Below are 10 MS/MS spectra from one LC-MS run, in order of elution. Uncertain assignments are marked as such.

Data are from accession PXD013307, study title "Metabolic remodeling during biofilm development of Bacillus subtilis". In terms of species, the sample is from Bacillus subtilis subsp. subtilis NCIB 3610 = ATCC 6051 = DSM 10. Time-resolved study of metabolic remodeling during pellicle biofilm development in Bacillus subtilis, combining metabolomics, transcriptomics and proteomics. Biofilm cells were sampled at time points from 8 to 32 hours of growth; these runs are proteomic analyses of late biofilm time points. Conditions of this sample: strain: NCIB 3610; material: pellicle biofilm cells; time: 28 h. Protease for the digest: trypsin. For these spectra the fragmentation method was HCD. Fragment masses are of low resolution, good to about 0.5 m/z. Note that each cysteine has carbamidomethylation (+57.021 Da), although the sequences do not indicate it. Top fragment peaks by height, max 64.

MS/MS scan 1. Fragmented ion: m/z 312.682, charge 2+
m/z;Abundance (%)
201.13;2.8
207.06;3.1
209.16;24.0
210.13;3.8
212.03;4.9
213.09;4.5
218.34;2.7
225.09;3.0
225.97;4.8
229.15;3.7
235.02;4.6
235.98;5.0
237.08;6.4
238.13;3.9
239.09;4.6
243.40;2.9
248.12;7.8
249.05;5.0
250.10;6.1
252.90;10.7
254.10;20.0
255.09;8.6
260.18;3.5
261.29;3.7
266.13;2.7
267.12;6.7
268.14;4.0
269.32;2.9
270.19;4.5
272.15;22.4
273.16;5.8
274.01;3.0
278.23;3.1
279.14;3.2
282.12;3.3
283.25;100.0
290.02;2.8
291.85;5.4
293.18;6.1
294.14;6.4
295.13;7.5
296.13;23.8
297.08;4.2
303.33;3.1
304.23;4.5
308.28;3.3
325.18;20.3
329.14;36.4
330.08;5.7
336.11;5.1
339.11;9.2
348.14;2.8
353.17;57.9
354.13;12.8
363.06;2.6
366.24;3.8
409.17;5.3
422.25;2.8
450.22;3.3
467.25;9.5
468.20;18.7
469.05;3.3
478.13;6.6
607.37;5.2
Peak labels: -
Top candidate: unknown
Observed mass: 623.349 Da

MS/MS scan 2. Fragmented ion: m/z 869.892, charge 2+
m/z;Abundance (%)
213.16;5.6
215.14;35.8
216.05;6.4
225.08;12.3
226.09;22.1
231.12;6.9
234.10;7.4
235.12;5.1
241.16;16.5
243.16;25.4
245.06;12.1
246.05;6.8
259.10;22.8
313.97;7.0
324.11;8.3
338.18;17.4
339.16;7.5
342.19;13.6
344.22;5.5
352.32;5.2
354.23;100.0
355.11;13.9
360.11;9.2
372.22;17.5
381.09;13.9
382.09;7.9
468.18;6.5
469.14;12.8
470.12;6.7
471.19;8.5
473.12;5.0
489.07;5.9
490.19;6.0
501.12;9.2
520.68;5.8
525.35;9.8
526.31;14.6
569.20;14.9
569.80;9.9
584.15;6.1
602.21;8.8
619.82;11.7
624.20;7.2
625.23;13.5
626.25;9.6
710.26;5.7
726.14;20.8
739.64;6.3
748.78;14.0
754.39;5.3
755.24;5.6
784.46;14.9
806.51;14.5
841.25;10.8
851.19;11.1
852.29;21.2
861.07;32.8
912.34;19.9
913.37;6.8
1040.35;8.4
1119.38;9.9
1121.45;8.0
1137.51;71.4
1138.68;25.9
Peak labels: -
Top candidate: no confident match
Observed mass: 1737.769 Da

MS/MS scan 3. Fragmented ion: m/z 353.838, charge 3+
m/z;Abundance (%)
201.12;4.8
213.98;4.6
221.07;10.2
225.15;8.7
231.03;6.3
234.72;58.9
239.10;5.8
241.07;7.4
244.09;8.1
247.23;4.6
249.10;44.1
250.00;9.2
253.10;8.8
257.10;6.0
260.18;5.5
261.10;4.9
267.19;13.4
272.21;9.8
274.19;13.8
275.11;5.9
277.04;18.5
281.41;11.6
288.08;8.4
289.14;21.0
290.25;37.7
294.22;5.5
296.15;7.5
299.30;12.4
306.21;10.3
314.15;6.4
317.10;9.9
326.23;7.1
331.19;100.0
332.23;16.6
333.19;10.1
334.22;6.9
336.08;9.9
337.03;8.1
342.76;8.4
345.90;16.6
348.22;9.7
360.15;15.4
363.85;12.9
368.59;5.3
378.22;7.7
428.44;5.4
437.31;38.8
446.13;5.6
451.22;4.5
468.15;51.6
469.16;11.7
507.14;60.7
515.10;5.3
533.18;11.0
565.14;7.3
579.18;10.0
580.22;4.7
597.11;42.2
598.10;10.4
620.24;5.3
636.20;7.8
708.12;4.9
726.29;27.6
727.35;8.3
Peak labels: [(274.19, "y2 +VR"), (331.19, "y3 +G"), (468.15, "y4 +H"), (234.72, "y4++"), (597.11, "y5 +E"), (299.30, "y5++"), (726.29, "y6 +E"), (363.85, "y6++"), (437.31, "y7++ +F"), (257.10, "y2-NH3"), (314.15, "y3-NH3"), (469.16, "y4 isotope"), (598.10, "y5 isotope"), (727.35, "y6 isotope")]
Top candidate: WFEEHGVR (confidence 0.95)
Theoretical neutral mass: 1058.4934 Da
Share of listed intensity explained: 42%
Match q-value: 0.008
Source protein: NADH dehydrogenase-like protein YutJ (yutJ, O32117)
Observed mass: 1058.492 Da
Residues whose order the peaks leave open: V7-R8

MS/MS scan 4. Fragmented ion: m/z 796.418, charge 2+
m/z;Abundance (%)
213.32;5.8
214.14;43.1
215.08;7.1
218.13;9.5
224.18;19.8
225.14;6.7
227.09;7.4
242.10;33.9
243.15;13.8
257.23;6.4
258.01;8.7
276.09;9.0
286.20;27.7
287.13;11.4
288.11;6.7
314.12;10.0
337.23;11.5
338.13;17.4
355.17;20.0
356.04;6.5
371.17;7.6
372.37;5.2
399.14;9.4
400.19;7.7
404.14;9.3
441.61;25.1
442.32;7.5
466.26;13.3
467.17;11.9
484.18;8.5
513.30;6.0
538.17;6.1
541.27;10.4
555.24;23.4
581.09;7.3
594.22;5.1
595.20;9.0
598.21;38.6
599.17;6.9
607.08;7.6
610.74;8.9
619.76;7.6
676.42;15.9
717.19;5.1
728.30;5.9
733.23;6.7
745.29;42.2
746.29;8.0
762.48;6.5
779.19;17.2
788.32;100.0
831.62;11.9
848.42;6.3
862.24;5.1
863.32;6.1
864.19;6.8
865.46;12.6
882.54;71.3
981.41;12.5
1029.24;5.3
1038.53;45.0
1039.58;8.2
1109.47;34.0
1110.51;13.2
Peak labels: -
Top candidate: unknown
Observed mass: 1590.821 Da

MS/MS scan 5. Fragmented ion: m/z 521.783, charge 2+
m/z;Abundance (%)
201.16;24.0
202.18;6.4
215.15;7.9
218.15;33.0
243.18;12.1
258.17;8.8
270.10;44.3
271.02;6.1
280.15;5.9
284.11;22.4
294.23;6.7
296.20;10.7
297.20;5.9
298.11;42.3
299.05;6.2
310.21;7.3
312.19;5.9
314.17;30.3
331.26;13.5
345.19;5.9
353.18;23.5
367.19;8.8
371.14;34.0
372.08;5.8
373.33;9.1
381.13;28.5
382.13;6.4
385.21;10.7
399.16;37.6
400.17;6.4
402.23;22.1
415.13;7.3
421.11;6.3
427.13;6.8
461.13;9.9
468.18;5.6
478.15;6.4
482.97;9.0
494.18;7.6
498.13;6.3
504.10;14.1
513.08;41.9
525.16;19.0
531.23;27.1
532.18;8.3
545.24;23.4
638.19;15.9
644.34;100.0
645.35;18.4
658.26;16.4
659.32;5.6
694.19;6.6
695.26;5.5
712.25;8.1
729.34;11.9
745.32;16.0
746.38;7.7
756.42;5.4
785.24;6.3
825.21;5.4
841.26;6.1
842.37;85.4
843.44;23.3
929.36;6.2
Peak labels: [(310.21, "y2 +YK"), (468.18, "y4 +GT"), (525.16, "y5 +G"), (638.19, "y6 +I"), (785.24, "y7 +F"), (842.37, "y8 +G"), (201.16, "b2 +SI"), (258.17, "b3 +G"), (513.08, "parent-H2O++"), (843.44, "y8 isotope")]
Top candidate: SIGFIGGTYK (confidence 0.95)
Theoretical neutral mass: 1041.5495 Da
Share of listed intensity explained: 23%
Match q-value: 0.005
Source protein: HTH-type transcriptional regulator GanR (ganR, O07008)
Observed mass: 1041.551 Da
Residues whose order the peaks leave open: S1-I2, G7-T8, Y9-K10

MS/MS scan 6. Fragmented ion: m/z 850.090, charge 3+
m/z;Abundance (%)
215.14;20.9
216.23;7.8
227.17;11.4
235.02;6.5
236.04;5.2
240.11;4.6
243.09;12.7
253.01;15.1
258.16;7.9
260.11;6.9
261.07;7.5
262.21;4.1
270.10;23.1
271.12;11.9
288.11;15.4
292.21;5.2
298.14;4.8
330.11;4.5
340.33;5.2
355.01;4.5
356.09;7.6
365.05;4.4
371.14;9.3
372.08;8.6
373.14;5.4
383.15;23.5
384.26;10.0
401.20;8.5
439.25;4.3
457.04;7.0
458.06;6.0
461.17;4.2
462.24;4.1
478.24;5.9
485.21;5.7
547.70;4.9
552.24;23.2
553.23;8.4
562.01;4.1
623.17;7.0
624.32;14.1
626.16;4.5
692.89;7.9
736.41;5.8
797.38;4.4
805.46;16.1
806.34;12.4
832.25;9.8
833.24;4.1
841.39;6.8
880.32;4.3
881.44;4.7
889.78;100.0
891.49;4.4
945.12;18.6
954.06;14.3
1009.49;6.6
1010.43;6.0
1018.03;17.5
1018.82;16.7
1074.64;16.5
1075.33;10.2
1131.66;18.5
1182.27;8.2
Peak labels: [(552.24, "y4"), (805.46, "y13++"), (889.78, "y15++ +PA"), (1018.03, "y17++ +EQ"), (1074.64, "y18++ +L"), (401.20, "b3 +WTL"), (371.14, "y3-H2O"), (383.15, "b3-H2O"), (260.11, "a2"), (270.10, "b2-H2O or y2-H2O"), (288.11, "y2 or b2"), (553.23, "y4 isotope")]
Top candidate: WTLLEQPAPELCADRTDYTLR (confidence 0.90)
Theoretical neutral mass: 2547.2428 Da
Share of listed intensity explained: 39%
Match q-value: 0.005
Source protein: Uncharacterized protein YdhJ (ydhJ, O05502)
Observed mass: 2547.248 Da
Residues whose order the peaks leave open: W1-L3, E5-Q6, P7-A8, P9-D17, Y18-R21

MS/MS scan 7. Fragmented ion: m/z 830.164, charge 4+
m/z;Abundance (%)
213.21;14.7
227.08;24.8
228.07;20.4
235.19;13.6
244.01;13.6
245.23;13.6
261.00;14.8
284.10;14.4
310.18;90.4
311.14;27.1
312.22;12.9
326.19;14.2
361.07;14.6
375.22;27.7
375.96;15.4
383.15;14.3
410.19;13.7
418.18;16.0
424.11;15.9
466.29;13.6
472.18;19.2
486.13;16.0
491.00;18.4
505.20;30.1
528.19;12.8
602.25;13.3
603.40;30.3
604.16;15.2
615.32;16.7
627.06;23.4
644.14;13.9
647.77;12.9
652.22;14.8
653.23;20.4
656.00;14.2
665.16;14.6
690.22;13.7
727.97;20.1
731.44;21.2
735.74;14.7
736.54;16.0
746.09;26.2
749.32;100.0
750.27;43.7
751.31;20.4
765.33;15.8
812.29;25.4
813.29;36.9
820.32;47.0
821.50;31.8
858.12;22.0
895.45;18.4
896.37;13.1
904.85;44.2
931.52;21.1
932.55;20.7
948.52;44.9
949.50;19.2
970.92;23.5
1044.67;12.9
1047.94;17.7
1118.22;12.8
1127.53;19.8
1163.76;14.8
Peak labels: -
Top candidate: unidentified
Observed mass: 3316.627 Da

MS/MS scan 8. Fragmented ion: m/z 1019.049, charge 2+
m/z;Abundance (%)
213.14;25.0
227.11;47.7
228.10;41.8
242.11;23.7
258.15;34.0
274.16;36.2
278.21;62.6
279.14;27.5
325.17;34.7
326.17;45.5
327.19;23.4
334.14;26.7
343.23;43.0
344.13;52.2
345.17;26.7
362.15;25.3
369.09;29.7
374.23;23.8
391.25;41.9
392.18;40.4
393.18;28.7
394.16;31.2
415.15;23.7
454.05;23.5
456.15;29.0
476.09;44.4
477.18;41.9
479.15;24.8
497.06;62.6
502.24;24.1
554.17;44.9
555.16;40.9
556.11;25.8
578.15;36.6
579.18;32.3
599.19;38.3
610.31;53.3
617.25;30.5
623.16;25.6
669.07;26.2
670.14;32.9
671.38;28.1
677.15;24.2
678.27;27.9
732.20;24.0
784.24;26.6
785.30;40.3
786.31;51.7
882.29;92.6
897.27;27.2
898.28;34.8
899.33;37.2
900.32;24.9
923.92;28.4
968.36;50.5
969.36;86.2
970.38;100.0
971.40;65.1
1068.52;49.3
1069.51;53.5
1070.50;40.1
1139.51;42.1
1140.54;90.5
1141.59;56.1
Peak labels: -
Top candidate: not identified
Observed mass: 2036.083 Da

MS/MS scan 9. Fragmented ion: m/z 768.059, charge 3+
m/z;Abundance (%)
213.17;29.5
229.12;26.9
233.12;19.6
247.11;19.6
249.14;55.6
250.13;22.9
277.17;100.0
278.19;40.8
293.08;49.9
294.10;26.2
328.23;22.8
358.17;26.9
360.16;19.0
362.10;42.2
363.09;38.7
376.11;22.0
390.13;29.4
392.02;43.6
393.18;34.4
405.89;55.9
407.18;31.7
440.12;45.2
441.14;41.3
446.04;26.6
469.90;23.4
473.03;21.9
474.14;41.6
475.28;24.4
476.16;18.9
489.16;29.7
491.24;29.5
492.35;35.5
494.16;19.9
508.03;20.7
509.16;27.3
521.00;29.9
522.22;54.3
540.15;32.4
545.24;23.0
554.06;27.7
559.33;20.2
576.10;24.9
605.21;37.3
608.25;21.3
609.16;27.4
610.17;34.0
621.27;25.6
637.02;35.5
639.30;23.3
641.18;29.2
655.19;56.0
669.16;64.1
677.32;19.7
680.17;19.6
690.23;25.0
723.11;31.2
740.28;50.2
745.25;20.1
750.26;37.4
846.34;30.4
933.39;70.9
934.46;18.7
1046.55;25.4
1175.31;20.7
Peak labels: -
Top candidate: unassigned
Observed mass: 2301.155 Da

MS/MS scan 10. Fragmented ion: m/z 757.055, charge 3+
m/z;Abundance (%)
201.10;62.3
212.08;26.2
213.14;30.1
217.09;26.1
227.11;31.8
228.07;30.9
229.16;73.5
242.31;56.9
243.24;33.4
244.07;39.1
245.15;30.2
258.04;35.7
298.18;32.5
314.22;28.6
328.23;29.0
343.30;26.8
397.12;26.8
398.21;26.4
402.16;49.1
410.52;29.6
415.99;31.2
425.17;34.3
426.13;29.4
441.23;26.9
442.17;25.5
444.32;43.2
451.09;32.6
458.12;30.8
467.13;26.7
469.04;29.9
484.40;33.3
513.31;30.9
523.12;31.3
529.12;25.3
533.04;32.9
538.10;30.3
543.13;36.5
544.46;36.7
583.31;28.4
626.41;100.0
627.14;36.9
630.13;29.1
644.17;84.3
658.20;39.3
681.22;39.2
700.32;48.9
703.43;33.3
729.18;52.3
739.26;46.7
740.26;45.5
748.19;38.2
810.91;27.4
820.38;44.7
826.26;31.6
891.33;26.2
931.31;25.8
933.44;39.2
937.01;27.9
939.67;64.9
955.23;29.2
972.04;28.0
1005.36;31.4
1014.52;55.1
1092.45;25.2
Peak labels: -
Top candidate: no peptide assigned
Observed mass: 2268.143 Da